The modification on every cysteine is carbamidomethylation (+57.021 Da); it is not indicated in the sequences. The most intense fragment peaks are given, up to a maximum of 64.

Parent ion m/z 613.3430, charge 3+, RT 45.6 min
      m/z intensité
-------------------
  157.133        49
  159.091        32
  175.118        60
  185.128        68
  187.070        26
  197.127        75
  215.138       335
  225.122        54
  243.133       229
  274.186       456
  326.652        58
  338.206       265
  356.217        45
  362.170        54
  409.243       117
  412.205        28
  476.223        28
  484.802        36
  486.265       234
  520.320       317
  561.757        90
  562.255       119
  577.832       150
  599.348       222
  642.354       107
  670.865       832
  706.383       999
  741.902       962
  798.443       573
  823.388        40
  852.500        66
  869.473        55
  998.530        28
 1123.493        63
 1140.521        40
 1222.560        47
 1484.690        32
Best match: ELLAAGEDAVGSALPLRR (99%)
Elemental formula: C79H136N24O26; Monoisotopic mass: 1837.0058 Da; Intensity explained: 76%; Neutral mass: 1837.007 Da
Annotation:
175.118 y1
484.802 y9^2
520.320 y10^2
577.832 y11^2
642.354 y12^2
670.865 y13^2
706.383 y14^2
741.902 y15^2
798.443 y16^2
243.133 b2
356.217 b3
852.500 y8-NH3
225.122 b2-H2O
338.206 b3-H2O
409.243 b4-H2O
215.138 a2
157.133 int LA-CO
185.128 int LA
187.070 int GE

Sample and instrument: Derived from Mycolicibacterium smegmatis. The proteins were cleaved with trypsin. The measurements used Orbitrap Fusion Lumos as the mass spectrometer and HCD for fragmentation.